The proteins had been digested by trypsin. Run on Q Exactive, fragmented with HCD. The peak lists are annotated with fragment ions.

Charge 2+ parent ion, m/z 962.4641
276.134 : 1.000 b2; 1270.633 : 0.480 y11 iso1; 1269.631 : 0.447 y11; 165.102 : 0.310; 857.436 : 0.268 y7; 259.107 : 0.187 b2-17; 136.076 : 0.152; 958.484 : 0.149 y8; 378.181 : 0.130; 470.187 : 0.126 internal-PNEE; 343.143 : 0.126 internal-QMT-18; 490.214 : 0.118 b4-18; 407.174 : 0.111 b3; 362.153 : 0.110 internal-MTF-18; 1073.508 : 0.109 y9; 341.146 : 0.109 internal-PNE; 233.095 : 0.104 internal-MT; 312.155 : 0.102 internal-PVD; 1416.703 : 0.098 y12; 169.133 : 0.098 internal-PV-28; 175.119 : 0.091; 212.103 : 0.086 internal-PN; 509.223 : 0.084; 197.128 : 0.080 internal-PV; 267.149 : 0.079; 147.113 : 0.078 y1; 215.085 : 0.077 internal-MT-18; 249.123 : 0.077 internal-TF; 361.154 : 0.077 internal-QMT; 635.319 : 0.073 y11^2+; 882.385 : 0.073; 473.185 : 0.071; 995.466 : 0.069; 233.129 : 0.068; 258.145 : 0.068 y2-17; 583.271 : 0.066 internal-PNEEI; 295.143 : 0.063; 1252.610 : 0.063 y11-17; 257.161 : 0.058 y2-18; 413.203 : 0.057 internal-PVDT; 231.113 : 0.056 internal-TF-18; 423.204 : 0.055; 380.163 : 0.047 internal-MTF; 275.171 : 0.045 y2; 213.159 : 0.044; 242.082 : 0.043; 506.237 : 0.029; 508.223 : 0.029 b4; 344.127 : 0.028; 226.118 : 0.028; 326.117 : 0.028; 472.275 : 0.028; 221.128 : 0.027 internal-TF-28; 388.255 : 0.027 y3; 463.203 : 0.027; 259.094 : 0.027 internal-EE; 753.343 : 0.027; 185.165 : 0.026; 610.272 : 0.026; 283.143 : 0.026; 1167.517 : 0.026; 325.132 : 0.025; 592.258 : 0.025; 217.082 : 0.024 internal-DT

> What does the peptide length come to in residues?
16 residues.

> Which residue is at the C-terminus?
Lysine, symbol K.

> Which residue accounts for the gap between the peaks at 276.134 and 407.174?
It works out to 131.040, which fits methionine (M) (residue mass 131.040).

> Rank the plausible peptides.
FQMTFPVDTPNEEIQK, 0.99

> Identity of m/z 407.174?
The ion observed at m/z 407.174 is b3. It represents the first 3 residues (FQM), charge 1+.

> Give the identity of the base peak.
m/z 276.134 corresponds to b2, i.e. the first 2 residues (FQ), charge 1+.

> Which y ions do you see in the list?
y1, y2, y3, y7, y8, y9, y11 and y12.

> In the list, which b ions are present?
b2, b3 and b4.